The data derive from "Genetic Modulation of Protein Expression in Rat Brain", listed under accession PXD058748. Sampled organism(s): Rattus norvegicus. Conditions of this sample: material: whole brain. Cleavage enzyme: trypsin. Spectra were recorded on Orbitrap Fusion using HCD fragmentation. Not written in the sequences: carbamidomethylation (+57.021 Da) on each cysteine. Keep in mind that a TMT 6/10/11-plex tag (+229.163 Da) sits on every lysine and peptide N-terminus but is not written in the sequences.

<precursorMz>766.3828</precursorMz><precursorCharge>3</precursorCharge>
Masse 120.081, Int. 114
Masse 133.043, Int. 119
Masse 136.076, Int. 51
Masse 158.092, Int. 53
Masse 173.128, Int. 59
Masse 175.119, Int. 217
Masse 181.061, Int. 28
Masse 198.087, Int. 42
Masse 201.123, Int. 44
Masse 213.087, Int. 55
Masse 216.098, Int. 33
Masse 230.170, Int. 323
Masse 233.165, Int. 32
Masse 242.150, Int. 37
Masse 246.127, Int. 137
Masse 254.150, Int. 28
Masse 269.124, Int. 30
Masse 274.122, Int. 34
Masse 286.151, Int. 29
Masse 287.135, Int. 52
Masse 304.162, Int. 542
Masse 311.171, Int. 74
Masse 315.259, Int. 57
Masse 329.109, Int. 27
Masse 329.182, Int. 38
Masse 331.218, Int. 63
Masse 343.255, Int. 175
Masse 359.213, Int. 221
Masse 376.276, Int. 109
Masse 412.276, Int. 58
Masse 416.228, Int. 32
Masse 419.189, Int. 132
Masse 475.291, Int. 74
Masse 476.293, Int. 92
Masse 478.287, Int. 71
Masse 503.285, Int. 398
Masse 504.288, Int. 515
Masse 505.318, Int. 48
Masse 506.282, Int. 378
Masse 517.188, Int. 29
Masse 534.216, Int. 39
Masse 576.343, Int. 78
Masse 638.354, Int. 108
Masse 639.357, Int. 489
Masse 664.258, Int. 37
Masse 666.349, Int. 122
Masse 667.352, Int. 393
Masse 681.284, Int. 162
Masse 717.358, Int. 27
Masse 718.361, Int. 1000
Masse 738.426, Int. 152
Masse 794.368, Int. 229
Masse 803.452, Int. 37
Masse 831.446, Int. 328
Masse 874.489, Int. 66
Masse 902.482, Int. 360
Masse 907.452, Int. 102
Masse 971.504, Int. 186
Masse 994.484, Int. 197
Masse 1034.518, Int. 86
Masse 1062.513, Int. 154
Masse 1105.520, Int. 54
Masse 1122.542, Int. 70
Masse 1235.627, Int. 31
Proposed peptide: EFPDLACLQSIIFDDER (confidence 99%)
PTMs: only the fixed ones; Molecular formula: C99[13C]4H158N23[15N]O33S; Theoretical neutral mass: 2296.1248 Da; Mass error: +0.8 ppm; Explained intensity: 64%; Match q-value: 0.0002; Protein: Tetratricopeptide repeat domain 4 (Ttc4, A0ABK0LB98); Organism: Rattus norvegicus; Order not fixed by the main ion series: P3-D4
Fragment matches: 718.361: b4; 304.162: y2; 506.282: b2; 902.482: b6; 831.446: b5; 230.170: cleaved tag; 794.368: y6; 359.213: b1; 175.119: y1; 994.484: y8; 681.284: y5; 1062.513: b7; 246.127: CL-CO internal; 419.189: y3; 133.043: immonium C(cam); 120.081: immonium F; 907.452: y7; 1034.518: a7; 311.171: LQS-H2O internal; 478.287: a2; 1122.542: y9; 874.489: a6; 331.218: a1; 173.128: SI-CO internal; 213.087: PD internal; 1105.520: y9-NH3; 158.092: y1-NH3; 287.135: y2-NH3; 201.123: SI internal; 198.087: QS-H2O internal; 534.216: y4; 329.182: LQS internal; 242.150: LQ internal; 803.452: a5; 664.258: y5-NH3; 274.122: CL internal; 216.098: QS internal; 1235.627: y10; 517.188: y4-NH3; 286.151: y2-H2O